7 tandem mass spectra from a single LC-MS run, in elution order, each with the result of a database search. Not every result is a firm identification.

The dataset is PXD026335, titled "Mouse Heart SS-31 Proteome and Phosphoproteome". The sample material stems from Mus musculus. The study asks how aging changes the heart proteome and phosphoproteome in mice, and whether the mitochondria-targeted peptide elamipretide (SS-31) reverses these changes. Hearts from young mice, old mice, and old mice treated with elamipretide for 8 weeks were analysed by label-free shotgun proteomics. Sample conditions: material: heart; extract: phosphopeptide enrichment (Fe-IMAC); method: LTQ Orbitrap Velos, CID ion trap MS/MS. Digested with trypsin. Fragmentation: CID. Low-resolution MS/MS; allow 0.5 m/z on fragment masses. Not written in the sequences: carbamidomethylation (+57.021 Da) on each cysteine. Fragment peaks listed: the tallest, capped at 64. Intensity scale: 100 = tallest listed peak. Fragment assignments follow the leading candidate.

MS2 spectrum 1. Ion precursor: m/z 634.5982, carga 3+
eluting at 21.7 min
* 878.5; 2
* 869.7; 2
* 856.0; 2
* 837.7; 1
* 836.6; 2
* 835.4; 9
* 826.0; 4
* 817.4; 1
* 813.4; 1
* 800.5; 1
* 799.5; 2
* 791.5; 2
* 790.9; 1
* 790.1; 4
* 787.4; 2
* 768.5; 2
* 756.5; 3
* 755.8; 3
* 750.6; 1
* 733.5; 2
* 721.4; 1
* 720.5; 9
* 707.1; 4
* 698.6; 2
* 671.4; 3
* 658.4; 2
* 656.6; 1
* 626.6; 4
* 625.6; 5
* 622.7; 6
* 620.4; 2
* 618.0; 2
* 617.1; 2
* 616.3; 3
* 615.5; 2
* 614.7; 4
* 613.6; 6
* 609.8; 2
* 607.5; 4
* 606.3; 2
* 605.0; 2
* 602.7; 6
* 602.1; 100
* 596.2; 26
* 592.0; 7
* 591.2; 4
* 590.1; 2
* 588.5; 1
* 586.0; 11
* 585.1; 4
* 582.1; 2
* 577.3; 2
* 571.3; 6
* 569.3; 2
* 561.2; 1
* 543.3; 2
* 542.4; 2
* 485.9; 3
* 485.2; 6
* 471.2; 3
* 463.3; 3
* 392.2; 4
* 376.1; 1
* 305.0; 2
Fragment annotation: y_4 (392.2); y_5 (463.3); y_8 (835.4); y_11++ (622.7); b_5 (543.3); b_10++ (592.0); b_13++ (755.8); b_16++ (878.5); b_9-H3PO4++ (485.2); b_11-H3PO4++ (607.5); b_13-H3PO4++ (707.1); y_7 or b_12++ (720.5); parent-H3PO4+++ (602.1); y_8 13C (836.6)
Assignment: AREADDES[Phospho]LDEQASASK
Confidence: 0.99

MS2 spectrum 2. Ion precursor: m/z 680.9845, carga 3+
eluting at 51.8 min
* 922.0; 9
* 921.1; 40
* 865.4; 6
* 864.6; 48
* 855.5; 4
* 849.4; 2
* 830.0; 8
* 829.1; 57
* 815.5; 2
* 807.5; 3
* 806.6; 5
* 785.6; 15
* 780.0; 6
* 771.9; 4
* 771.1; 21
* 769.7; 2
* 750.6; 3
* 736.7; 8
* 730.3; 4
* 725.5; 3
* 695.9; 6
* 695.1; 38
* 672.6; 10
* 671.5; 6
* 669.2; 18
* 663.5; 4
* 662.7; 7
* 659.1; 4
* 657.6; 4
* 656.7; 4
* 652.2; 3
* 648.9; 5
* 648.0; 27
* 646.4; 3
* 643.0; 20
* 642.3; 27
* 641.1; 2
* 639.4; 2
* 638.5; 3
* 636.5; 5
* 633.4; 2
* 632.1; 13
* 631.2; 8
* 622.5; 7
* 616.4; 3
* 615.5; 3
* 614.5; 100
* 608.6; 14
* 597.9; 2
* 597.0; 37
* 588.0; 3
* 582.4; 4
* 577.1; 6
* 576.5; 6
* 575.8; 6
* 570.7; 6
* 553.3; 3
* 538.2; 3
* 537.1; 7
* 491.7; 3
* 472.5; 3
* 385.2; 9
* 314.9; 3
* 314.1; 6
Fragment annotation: y_5 (632.1); y_10++ (597.0); y_12++ (695.1); y_13++ (785.6); y_14++ (829.1); y_15++ (864.6); y_16++ (921.1); y_16+++ (614.5); b_3 (314.1); b_4 (385.2); b_8 (849.4); y_13-H3PO4++ (736.7)
Assignment: AELAST[Phospho]PVPNPDHQESLR
Confidence: 0.98

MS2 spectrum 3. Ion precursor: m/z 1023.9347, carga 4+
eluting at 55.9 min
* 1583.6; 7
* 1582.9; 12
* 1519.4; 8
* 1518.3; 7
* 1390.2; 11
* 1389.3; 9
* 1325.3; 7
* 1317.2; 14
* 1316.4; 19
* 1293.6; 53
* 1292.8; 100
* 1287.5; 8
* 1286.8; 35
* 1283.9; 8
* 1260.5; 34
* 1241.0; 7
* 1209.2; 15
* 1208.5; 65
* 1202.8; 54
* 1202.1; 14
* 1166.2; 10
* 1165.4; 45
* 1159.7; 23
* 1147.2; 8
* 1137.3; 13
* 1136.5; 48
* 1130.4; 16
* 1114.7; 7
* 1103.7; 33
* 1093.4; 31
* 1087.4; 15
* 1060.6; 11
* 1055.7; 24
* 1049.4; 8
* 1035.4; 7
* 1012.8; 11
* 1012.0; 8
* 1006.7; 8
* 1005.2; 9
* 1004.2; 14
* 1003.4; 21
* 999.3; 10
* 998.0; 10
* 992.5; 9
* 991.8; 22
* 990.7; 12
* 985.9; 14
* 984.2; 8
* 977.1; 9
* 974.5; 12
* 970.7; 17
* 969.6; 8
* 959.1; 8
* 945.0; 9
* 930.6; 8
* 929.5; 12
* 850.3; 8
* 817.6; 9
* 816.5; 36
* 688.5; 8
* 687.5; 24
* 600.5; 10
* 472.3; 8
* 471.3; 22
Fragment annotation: y_7 (687.5); y_8 (816.5); y_9 (929.5); y_19++ (1103.7); y_20++ (1147.2); y_33+++ (1293.6); b_10 (1159.7); b_14++ (850.3); b_21++ (1260.5); b_22++ (1325.3); b_23++ (1389.3); b_24+++ (969.6); b_25++ (1518.3); b_26++ (1582.9); b_26+++ (1055.7); b_27+++ (1093.4); b_28+++ (1136.5); b_33+++ (1292.8); b_17-H3PO4++ (977.1); y_5 or b_4 (471.3); y_6 or b_5 (600.5); y_30+++ or b_29+++ (1165.4); y_7 13C (688.5); y_8 13C (817.6); y_9 13C (930.6)
Assignment: TLQKEADEEDS[Phospho]DEETSYPERSEQEEELESEPGVAK
Confidence: 0.50
Lower-ranked matches: T[Phospho]LQKEADEEDSDEETSYPERSEQEEELESEPGVAK [0.15]; TLQKEADEEDSDEETS[Phospho]YPERSEQEEELESEPGVAK [0.15]; TLQKEADEEDSDEET[Phospho]SYPERSEQEEELESEPGVAK [0.05]
The peaks do not settle the modification site.

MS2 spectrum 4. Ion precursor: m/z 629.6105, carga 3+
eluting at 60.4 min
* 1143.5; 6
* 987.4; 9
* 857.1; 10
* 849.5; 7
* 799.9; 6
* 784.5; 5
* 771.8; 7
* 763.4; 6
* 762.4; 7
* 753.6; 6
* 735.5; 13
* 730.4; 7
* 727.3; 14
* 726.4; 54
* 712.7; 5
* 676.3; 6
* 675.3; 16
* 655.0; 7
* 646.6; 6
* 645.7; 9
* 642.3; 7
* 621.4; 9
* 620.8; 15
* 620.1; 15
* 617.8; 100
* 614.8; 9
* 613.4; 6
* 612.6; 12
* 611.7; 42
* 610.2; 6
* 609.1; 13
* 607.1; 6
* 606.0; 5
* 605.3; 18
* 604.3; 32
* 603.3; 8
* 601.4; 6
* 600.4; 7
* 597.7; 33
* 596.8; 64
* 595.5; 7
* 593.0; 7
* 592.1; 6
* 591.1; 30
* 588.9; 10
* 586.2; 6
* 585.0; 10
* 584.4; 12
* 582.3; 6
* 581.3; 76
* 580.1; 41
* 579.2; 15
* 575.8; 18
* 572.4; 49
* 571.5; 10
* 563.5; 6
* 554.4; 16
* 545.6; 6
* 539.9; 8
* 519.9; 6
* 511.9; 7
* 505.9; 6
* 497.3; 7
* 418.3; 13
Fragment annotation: y_3 (418.3); y_4 (604.3); y_5 (675.3); y_6 (762.4); y_7 (849.5); y_11++ (581.3); y_12++ (655.0); b_5 (579.2); b_6 (726.4); b_10++ (519.9); b_11++ (563.5); b_13++ (642.3); b_14++ (735.5); b_15++ (799.9); y_11-H2O (1143.5); y_11-H2O++ (572.4); b_11-H2O++ (554.4); b_16++ or y_16-H2O++ (857.1); parent-H3PO4+++ (596.8); y_5 13C (676.3); b_6 13C (727.3)
Assignment: RSS[Phospho]PAFPGGTSSAWENR
Confidence: 0.75
Lower-ranked matches: RS[Phospho]SPAFPGGTSSAWENR [0.20]
The peaks do not settle the modification site.

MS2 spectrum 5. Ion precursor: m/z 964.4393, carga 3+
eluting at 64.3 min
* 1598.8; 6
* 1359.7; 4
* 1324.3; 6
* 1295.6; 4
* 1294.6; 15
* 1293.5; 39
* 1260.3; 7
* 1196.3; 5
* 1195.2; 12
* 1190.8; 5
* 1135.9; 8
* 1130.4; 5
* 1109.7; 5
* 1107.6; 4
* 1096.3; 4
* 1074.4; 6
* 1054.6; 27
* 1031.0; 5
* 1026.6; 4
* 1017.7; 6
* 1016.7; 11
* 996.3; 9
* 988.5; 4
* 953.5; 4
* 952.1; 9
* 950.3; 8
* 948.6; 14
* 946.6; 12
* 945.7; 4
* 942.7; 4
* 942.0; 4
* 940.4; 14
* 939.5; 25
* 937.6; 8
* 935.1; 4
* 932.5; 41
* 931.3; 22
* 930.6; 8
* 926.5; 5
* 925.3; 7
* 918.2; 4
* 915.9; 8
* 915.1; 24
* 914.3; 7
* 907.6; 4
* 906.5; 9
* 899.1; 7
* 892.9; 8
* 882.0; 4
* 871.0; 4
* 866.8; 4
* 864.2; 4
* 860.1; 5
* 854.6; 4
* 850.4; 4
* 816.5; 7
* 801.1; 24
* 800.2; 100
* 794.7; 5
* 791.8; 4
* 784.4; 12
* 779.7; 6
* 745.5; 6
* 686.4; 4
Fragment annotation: y_7 (745.5); y_8 (816.5); y_10 (1016.7); y_16 (1598.8); y_16++ (800.2); y_19++ (948.6); y_21++ (1054.6); b_6 (784.4); b_8 (996.3); b_11 (1293.5); b_23++ (1195.2); y_19-H2O++ (939.5); b_6-H3PO4 (686.4); y_10 13C (1017.7); b_11 13C (1294.6)
Assignment: RSS[Phospho]LMEPDPAEPPSTTVEAANGAEQAR
Confidence: 0.45
Lower-ranked matches: RS[Phospho]SLMEPDPAEPPSTTVEAANGAEQAR [0.45]
The peaks do not settle the modification site.

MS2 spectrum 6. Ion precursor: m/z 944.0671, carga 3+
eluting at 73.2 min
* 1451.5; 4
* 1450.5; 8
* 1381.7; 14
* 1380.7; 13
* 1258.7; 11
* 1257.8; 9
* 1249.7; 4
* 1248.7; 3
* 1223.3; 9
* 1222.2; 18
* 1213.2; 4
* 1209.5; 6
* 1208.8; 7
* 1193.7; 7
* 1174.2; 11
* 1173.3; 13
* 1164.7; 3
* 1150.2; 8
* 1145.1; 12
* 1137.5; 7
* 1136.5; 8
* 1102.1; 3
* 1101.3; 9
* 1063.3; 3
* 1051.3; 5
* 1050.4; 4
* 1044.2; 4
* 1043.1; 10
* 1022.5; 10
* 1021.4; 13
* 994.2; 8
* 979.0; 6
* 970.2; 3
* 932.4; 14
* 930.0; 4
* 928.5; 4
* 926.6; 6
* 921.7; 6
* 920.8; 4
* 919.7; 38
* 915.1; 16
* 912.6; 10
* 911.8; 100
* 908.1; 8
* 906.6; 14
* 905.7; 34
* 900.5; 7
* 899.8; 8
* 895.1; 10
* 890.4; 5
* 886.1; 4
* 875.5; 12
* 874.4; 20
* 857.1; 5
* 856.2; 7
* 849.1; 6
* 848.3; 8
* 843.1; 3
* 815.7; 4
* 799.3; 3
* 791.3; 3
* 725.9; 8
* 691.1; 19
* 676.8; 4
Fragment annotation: y_8 (874.4); y_9 (1021.4); y_10 (1136.5); y_12 (1380.7); y_18++ (1043.1); y_20++ (1150.2); y_21++ (1193.7); y_22++ (1222.2); y_23++ (1257.8); b_14 (1450.5); b_16++ (848.3); b_17++ (905.7); y_18-H3PO4++ (994.2); y_20-H3PO4++ (1101.3); y_22-H3PO4++ (1173.3); b_14-H3PO4++ (676.8); b_18-H3PO4++ (930.0); parent-H3PO4+++ (911.8); y_8 13C (875.5); y_9 13C (1022.5); y_10 13C (1137.5); y_12 13C (1381.7); b_14 13C (1451.5)
Assignment: MGQAGSTIS[Phospho]NSHAQPFDFPDDSQNAK
Confidence: 0.45
Lower-ranked matches: MGQAGSTISNS[Phospho]HAQPFDFPDDSQNAK [0.40]; something else [0.15]
The peaks do not settle the modification site.

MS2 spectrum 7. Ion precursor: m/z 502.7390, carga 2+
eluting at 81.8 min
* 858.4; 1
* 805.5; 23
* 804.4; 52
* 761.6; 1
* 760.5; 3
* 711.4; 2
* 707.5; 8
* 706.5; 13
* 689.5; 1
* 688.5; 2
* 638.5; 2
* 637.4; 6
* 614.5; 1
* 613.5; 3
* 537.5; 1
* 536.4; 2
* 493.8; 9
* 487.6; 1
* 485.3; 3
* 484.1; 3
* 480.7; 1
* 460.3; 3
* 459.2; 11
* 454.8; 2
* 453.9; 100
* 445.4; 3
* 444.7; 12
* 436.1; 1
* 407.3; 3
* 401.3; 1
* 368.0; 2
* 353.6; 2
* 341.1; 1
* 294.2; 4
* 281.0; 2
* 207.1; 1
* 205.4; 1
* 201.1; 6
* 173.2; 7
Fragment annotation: y_2 (294.2); y_3 (407.3); y_4 (536.4); y_5 (637.4); y_6 (804.4); y_7++ (459.2); b_2 (201.1); b_6 (711.4); b_7 (858.4); y_6-H3PO4 (706.5); b_6-H3PO4 (613.5); b_7-H3PO4 (760.5); a_2 (173.2); parent-H3PO4++ (453.9); parent-H2O++ (493.8); b_6-H3PO4 13C (614.5); y_5 13C (638.5); y_6-H3PO4 13C (707.5); b_7-H3PO4 13C (761.6); y_6 13C (805.5)
Assignment: SLS[Phospho]TELFK
Confidence: 0.50
Lower-ranked matches: SLS[Phospho]TEIFK [0.50]
Mass alone cannot separate the I and L versions.